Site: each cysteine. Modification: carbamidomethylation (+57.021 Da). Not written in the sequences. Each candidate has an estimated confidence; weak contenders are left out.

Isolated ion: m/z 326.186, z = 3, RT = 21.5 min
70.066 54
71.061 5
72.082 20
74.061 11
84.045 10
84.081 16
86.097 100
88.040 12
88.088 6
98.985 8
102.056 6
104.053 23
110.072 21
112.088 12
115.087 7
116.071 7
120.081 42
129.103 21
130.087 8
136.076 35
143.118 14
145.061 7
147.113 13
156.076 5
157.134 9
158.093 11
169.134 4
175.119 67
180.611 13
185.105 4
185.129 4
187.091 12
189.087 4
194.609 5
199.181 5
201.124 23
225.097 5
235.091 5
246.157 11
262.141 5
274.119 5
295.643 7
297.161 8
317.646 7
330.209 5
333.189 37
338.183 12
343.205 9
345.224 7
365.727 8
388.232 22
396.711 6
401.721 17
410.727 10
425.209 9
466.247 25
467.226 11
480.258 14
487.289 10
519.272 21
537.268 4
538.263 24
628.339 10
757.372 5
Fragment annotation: P immonium (70.066) | V immonium (72.082) | T immonium (74.061) | H immonium (110.072) | R-17 immonium (112.088) | y1-17 (158.093) | y1 (175.119) | y3^2+ (185.105) | y5^2+ (262.141) | b7^2+ (333.189) | b8^2+ (401.721) | y8^2+ (410.727)
Rank 1: RPVTPGGHR [moderate, 65%]
Neutral mass: 975.536 Da

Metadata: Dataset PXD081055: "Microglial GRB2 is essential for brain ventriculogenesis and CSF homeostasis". Sample source (organism): Mus musculus. Experimental condition: material: whole brain; genotype: wild type (Grb2 fl/fl control). Digest: trypsin. Setup: Q Exactive Plus, HCD.